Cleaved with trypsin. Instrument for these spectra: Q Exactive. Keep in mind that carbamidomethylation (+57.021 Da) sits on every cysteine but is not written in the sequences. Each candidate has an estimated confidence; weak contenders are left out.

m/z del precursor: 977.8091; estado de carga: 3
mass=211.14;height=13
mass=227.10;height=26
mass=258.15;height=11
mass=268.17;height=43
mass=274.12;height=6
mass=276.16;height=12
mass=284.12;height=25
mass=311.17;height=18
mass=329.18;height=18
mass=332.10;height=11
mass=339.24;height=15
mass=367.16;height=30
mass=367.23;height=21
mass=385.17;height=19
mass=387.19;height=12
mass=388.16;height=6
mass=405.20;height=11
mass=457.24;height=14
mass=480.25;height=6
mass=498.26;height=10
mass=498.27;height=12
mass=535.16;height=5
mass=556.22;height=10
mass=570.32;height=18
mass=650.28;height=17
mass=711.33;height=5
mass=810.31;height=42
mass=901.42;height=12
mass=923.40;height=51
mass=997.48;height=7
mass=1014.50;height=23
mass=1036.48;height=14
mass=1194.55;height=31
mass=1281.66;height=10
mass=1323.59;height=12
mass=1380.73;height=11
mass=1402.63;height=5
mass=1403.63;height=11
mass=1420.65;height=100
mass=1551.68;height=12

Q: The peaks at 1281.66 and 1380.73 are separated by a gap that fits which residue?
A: gap=99.07; residue=valine (V); residue mass=99.07

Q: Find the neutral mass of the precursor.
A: 2930.405 Da, calculated as (m/z − 1.00728) × 3.

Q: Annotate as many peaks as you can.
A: int LP = 211.14; int PE = 227.10; y2-H2O = 258.15; int PIG = 268.17; int CL = 274.12; y2 = 276.16; int PEG = 284.12; b4-H2O = 311.17; b4 = 329.18; int GNC = 332.10; int PIGV = 367.23; int PEGT = 385.17; y3-H2O = 387.19; int NCL = 388.16; y3 = 405.20; b5 = 457.24; int PEGTI = 498.26; int PIGVM = 498.27; int CNME = 535.16; b6 = 570.32; y5 = 650.28; y6 = 810.31; b9 = 901.42; y7 = 923.40; b10-NH3 = 997.48; b10 = 1014.50; y8 = 1036.48; y10 = 1194.55; b13 = 1281.66; y11 = 1323.59; b14 = 1380.73; y12-H2O = 1402.63; y12-NH3 = 1403.63; y12 = 1420.65; y13 = 1551.68

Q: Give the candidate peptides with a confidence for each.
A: GASLQIGNCLPIGVMPEGTIICNMEEK
ID confidence: firm
Competing matches: none

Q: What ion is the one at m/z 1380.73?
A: m/z 1380.73 is due to b14, that is, the first 14 residues (GASLQIGNCLPIGV), charge 1+.